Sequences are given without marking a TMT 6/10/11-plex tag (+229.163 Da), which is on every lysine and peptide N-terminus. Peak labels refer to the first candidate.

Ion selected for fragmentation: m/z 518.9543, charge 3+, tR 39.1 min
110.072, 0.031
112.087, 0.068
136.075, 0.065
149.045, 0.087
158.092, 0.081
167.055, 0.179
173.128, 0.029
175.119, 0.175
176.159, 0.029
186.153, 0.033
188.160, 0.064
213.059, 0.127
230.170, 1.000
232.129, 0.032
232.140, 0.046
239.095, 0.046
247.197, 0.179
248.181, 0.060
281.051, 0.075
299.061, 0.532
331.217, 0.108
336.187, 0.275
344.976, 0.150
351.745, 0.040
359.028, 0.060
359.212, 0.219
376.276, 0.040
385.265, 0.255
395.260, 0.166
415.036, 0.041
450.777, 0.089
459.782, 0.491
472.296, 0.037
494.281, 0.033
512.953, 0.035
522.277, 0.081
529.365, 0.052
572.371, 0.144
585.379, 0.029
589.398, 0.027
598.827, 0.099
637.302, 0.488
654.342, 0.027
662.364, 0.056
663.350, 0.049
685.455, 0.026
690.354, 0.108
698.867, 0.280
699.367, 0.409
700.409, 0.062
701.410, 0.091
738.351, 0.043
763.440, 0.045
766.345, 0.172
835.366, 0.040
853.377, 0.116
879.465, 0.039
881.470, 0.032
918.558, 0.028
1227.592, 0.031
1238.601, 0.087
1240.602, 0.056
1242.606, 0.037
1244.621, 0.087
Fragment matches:
mz,ion
112.087,imm. R-NH3
136.075,imm. Y
158.092,y1-NH3
175.119,y1
230.170,tag ion
232.140,y2
331.217,a1
351.745,y4²⁺
359.212,b1
395.260,y5²⁺
450.777,y6-H2O²⁺
459.782,y6²⁺
494.281,a2
512.953,parent-H2O³⁺
522.277,b2
572.371,y3-NH3
589.398,y3
598.827,y8²⁺
637.302,b3
662.364,b7²⁺
685.455,y4-NH3
738.351,a4
766.345,b4
835.366,b5-H2O
853.377,b5
918.558,y6
Sequences that fit:
- EYDESIKGR (very strong, 99%)
Matched intensity: 50%
Bonds covered: 8 of 8
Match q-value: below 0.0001
Protein: Nebulin (NEB, F6U1P4)
Residues the ladder does not order: none

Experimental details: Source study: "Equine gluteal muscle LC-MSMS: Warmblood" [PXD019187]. Sample from Equus caballus. Conditions of this sample: strain: Warmblood; material: gluteus medius muscle; mixed groups: myofibrillar myopathy and control horses in one TMT10 set; extract: RIPA buffer protein extract, tryptic peptides. Proteins were subjected to digestion with trypsin. Recorded on Q Exactive HF.